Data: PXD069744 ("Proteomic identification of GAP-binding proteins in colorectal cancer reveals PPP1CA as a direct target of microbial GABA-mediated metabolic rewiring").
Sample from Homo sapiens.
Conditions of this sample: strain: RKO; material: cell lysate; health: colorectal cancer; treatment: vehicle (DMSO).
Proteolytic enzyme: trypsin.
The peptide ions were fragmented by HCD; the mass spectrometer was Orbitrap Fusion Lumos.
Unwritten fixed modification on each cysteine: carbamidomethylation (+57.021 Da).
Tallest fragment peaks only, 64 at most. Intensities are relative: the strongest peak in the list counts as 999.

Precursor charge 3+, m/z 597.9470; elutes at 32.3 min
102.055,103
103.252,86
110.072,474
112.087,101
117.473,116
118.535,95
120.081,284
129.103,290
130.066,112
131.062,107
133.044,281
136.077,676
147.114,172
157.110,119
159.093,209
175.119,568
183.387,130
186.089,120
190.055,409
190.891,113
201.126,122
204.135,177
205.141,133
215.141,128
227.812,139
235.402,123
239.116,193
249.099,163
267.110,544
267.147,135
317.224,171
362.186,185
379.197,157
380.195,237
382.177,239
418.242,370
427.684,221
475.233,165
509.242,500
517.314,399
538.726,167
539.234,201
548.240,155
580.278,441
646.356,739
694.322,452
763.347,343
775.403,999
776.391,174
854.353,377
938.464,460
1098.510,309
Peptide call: HELQ(deam)ANCYEEVKDR
Probability: 0.90
Other contenders: none found
Molecular formula: C74H114N22O28S
Error: +16.6 ppm
Intensity explained: 69%
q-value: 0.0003
Source protein: Cofilin-1 (CFL1, P23528)
Precursor neutral mass: 1790.819 Da
Annotation:
m/z 102.055: imm E
m/z 110.072: imm H
m/z 112.087: imm R-NH3
m/z 133.044: imm C(cam)
m/z 136.077: imm Y
m/z 157.110: y1-H2O
m/z 175.119: y1
m/z 186.089: internal AN
m/z 239.116: a2
m/z 249.099: b2-H2O
m/z 267.110: b2
m/z 362.186: b3-H2O
m/z 379.197: y6-H2O++
m/z 380.195: b3
m/z 418.242: y3
m/z 427.684: b7++
m/z 509.242: b4
m/z 517.314: y4
m/z 580.278: b5
m/z 646.356: y5
m/z 694.322: b6
m/z 763.347: y12++
m/z 775.403: y6
m/z 854.353: b7
m/z 938.464: y7
m/z 1098.510: y8